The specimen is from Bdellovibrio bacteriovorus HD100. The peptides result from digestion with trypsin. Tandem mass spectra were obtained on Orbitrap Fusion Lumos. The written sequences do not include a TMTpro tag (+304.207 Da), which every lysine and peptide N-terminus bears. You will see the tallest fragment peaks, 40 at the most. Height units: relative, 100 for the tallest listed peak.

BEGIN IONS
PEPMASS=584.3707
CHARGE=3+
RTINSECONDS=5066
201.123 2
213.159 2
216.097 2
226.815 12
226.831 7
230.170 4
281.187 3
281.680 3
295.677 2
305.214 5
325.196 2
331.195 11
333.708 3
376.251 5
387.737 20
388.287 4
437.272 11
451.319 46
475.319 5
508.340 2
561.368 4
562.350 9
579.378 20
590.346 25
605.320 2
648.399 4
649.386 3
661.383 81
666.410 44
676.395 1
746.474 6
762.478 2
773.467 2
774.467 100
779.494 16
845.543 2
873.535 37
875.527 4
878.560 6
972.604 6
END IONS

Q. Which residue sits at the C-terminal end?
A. Lysine, written K.

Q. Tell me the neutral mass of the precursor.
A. With 1.00728 as the proton mass, (m/z − 1.00728) × 3 = 1750.090 Da.

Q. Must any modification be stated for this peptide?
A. None.

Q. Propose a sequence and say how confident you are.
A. AVDALVVLSQK
Certainty: 99%
Alternative assignments: n/a

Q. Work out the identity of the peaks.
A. 774.47 [b5] | 661.38 [b4] | 451.32 [y1] | 666.41 [y3] | 873.54 [b6] | 590.35 [b3] | 579.38 [y2] | 779.49 [y4] | 562.35 [a3] | 972.60 [b7] | 746.47 [a5] | 878.56 [y5] | 475.32 [b2] | 376.25 [b1] | 305.21 [cleaved tag] | 648.40 [y3-H2O] | 561.37 [y2-H2O] | 649.39 [y3-NH3] | 281.68 [y2-NH3^2] | 333.71 [y3^2] | 213.16 [LV internal] | 845.54 [a6] | 325.20 [y3-NH3^2] | 201.12 [LS internal] | 216.10 [SQ internal]